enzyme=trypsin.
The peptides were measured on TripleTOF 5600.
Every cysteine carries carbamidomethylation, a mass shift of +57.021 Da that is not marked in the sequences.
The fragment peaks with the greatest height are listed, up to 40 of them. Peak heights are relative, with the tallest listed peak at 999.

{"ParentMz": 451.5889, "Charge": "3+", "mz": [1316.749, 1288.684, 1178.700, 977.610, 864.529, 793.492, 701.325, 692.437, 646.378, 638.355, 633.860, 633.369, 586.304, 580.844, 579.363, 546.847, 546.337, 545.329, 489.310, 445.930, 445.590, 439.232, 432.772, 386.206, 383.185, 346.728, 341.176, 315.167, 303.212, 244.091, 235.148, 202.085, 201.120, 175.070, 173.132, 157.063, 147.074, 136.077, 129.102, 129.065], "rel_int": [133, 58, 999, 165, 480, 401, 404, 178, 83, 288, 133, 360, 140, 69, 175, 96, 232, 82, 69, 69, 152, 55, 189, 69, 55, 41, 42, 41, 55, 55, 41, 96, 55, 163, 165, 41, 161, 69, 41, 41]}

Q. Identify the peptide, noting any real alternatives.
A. {"SSSNIATIKYLR": "high, 99%"}

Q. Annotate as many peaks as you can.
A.
579.363: y4
692.437: y5
346.728: y5^2
793.492: y6
864.529: y7
432.772: y7^2
977.610: y8
489.310: y8^2
546.337: y9^2
1178.700: y10
633.369: y11^2
175.070: b2
580.844: y10-18^2
157.063: b2-18
244.091: b3-18
147.074: a2
445.590: parent-18^3
315.167: int SNI
386.206: int SNIA
136.077: imm. Y